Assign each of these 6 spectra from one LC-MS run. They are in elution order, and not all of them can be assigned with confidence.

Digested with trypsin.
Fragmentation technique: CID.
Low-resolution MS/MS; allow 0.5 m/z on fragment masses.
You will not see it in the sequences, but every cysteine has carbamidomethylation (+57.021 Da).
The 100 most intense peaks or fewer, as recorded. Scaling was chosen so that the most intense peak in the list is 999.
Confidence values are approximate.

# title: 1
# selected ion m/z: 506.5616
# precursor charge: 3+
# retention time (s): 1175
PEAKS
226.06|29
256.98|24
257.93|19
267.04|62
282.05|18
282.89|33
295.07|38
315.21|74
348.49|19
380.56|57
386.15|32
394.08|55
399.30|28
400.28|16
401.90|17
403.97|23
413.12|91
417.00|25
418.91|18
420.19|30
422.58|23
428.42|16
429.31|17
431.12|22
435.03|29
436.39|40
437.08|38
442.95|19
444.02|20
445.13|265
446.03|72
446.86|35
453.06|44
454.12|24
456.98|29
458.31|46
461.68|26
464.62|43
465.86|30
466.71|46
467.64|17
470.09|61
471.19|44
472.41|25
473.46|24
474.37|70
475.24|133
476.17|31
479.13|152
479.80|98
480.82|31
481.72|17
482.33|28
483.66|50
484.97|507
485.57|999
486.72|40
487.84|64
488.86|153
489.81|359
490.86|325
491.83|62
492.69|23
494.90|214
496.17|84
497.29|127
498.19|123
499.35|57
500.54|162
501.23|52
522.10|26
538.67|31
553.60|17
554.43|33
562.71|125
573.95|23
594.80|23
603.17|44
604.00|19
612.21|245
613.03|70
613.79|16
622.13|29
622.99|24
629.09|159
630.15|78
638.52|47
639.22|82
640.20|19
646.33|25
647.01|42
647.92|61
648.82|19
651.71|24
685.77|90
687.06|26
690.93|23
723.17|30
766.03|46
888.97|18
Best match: M[Oxidation]FVDHNEPQQEK
Assignment confidence: 99%
Not ruled out: none in contention
Fragment annotation: 629.09 y5, 562.71 y9(2+), 685.77 y11(2+), 295.07 b2, 646.33 b5, 445.13 b7(2+), 484.97 b8-H2O(2+), 612.21 y10(2+) or y5-NH3, 500.54 parent-H2O(3+), 630.15 y5 M+1

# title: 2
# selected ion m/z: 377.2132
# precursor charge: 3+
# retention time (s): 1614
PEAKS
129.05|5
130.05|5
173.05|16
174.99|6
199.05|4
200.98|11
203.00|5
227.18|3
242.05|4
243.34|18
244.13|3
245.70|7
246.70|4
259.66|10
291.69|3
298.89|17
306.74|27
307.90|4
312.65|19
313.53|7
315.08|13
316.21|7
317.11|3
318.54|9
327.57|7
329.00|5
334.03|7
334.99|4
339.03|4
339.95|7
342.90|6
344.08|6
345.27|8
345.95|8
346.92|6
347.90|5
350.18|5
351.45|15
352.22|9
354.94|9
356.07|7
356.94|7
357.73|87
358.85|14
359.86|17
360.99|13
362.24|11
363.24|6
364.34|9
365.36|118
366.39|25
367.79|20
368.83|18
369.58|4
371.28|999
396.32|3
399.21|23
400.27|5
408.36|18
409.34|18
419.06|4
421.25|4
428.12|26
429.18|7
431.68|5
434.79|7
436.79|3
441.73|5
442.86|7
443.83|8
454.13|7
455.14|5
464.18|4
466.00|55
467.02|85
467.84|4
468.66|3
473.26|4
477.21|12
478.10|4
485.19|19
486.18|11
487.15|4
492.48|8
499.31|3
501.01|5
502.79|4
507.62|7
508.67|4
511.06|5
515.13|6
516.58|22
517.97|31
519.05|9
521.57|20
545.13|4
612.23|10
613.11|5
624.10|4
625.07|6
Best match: KYPEPSLAPK
Assignment confidence: 70%
Not ruled out: none in contention
Fragment annotation: 428.12 y4, 306.74 y6(2+), 517.97 b4, 399.21 b7-H2O(2+), 429.18 y4 M+1, 519.05 b4 M+1

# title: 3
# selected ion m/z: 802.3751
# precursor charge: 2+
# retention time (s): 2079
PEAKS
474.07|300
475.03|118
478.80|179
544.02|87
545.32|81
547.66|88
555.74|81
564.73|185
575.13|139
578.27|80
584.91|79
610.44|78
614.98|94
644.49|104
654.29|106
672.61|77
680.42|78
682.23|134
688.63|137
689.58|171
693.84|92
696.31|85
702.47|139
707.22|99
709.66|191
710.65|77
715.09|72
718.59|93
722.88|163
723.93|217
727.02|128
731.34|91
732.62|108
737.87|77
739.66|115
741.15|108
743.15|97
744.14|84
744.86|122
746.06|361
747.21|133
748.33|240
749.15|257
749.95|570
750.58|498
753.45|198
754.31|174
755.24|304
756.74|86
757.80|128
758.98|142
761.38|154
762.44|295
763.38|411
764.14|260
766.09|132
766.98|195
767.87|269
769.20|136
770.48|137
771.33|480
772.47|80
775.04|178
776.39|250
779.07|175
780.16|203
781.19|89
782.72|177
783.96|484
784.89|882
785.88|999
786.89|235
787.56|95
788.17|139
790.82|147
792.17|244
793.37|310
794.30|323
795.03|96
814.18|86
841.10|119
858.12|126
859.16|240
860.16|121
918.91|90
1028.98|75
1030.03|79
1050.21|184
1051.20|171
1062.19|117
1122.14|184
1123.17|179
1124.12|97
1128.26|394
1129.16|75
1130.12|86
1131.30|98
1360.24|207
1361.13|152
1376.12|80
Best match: NLADESDLGNTPTEK
Assignment confidence: 90%
Not ruled out: none in contention
Fragment annotation: 474.07 y4, 575.13 y5, 746.06 y7, 859.16 y8, 858.12 b8, 727.02 b7-H2O, 793.37 parent-H2O(2+), 475.03 y4 M+1, 747.21 y7 M+1, 860.16 y8 M+1

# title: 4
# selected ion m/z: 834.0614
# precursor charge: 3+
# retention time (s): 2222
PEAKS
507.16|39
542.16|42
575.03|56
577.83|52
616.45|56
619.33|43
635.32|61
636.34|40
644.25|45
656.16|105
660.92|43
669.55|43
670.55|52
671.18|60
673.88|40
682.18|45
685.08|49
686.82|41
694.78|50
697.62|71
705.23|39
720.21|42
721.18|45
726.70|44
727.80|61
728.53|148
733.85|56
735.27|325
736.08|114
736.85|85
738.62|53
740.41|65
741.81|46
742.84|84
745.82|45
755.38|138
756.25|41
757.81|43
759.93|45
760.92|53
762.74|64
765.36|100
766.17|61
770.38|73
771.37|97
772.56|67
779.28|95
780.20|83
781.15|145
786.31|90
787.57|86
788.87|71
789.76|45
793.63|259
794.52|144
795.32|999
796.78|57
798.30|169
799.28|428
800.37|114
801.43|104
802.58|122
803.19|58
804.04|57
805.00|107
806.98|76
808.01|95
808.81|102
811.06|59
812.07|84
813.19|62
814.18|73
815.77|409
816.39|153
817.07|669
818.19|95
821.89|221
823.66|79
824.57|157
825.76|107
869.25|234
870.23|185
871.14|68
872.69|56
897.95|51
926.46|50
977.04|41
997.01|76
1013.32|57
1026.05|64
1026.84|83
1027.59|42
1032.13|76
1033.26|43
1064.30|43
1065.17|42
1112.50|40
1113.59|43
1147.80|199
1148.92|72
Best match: KGEKPEGEEVADAEPVDATVNGATS
Assignment confidence: 99%
Not ruled out: none in contention
Fragment annotation: 735.27 b14(2+), 1026.84 b20(2+), 1147.80 b23(2+), 799.28 b24(3+), 824.57 b16-H2O(2+)

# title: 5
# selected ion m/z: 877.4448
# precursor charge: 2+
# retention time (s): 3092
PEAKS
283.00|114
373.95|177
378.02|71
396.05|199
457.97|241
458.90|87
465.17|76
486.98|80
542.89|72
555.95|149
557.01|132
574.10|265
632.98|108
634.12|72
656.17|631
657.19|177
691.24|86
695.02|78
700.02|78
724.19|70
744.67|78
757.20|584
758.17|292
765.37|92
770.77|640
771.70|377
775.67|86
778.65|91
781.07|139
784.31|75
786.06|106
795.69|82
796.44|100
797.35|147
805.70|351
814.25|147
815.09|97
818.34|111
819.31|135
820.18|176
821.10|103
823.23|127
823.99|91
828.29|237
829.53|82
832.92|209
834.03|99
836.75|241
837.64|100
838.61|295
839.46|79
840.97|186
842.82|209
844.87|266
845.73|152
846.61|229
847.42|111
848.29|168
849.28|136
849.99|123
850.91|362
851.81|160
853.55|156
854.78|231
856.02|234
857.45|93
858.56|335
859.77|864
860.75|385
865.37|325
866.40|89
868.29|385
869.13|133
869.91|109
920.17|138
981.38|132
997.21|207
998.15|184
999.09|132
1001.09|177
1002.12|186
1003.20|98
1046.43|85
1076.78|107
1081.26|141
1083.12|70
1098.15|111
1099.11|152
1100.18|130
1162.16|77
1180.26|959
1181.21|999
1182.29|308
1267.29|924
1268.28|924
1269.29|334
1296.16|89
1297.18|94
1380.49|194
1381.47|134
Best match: VNCISPYYTPTPLTK
Assignment confidence: 99%
Not ruled out: none in contention
Fragment annotation: 457.97 y4, 656.17 y6, 757.20 y7, 920.17 y8, 1083.12 y9, 1180.26 y10, 1267.29 y11, 1380.49 y12, 770.77 y13(2+), 373.95 b3, 486.98 b4, 574.10 b5, 997.21 b8, 1098.15 b9, 1296.16 b11, 555.95 b5-H2O, 1081.26 b9-NH3, 868.29 parent-H2O(2+), 657.19 y6 M+1, 758.17 y7 M+1, 1381.47 y12 M+1

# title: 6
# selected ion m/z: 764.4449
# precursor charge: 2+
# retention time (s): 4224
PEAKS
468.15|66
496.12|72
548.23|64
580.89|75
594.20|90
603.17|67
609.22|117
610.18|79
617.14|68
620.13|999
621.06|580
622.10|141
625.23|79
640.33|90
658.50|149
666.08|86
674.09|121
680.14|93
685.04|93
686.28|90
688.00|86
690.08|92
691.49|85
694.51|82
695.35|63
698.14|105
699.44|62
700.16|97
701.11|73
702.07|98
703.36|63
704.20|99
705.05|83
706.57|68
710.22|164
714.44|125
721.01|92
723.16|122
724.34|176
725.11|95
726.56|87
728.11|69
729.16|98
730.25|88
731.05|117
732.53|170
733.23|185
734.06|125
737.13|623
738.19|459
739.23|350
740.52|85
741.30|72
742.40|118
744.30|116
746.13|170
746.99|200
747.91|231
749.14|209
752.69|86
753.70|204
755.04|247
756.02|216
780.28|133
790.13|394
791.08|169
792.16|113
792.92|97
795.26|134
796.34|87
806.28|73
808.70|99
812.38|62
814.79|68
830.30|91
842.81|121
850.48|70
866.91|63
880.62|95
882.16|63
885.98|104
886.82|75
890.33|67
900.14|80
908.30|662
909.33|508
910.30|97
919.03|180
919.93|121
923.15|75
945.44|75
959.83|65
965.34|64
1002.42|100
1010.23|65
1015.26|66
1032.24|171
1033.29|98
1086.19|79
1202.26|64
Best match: VILGLLEGLPTM[Oxidation]QK
Assignment confidence: 95%
Not ruled out: none in contention
Fragment annotation: 620.13 y5, 733.23 y6, 790.13 y7, 1032.24 y9, 496.12 b5, 609.22 b6, 795.26 b8, 908.30 b9, 1015.26 y9-NH3, 890.33 b9-H2O, 468.15 a5, 791.08 y7 M+1, 796.34 b8 M+1, 1033.29 y9 M+1